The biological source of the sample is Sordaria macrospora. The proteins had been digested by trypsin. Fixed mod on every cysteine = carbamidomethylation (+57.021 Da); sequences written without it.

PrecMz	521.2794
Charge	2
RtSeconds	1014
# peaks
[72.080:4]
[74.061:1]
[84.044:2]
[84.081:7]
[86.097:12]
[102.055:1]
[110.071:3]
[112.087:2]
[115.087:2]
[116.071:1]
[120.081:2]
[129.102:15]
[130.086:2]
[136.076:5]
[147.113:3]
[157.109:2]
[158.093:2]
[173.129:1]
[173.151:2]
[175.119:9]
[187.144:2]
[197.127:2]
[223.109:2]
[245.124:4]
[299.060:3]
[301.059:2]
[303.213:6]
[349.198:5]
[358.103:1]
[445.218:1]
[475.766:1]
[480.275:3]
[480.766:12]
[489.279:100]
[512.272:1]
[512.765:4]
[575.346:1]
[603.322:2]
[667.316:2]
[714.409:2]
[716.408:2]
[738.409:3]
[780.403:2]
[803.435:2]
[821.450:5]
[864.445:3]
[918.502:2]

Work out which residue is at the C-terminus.
It is arginine (R).

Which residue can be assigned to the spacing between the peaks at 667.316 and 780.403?
Observed difference: 113.087. Matching residue: leucine or isoleucine (L/I). Residue mass: 113.084.

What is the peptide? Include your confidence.
#1 RM(ox)YSLLSR - 0.99

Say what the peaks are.
parent-CH4SO^2 489.279, imm(L/I) 86.097, y(1) 175.119, y(7)-CH4SO 821.450, imm(Y) 136.076, y(2)-NH3 245.124, parent-NH3^2 512.765, y(6) 738.409, y(1)-NH3 158.093, imm(R-NH3) 112.087, b(5)-CH4SO 603.322, b(6)-CH4SO 716.408, b(7)-CH4SO 803.435, y(1)-H2O 157.109, b(6) 780.403, b(5) 667.316, parent-H2O^2 512.272, y(5) 575.346

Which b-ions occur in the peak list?
b5 and b6.